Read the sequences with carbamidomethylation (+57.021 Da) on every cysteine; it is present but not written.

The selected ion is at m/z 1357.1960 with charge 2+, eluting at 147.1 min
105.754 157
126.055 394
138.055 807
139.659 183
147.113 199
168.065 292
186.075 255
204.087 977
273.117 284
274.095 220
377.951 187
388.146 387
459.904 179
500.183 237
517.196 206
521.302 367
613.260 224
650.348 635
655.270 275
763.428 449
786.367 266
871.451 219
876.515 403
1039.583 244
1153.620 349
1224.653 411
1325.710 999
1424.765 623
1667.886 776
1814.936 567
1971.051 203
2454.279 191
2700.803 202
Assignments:
| m/z | ion |
|---|---|
| 147.113 | y1+ +K |
| 521.302 | y4+ +NFI |
| 650.348 | y5+ +E |
| 763.428 | y6+ +L |
| 876.515 | y7+ +L |
| 1039.583 | y8+ +Y |
| 1153.620 | y9+ +N |
| 1224.653 | y10+ +A |
| 1325.710 | y11+ +T |
| 1424.765 | y12+ +V |
| 1667.886 | y14+ +GW |
| 1814.936 | y15+ +F |
| 1971.051 | y17+ +GV |
| 273.117 | int(SGQ) |
| 388.146 | int(SGQD) |
Assignment: ILSGQDEGVFGWVTANYLLENFIK - confident, 99%
Mods: none | Molecular formula: C127H189N29O37 | Theoretical neutral mass: 2712.3799 Da | Matched intensity: 56% | Cleavages seen: 13 of 23 | Protein: Ectonucleoside triphosphate diphosphohydrolase 2 (Entpd2, O55026) | Position in protein: 159-182 | Measured neutral mass: 2712.377 Da

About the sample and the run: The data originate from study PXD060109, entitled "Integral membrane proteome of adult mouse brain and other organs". Sample organism: Mus musculus. Proteins were subjected to digestion with trypsin.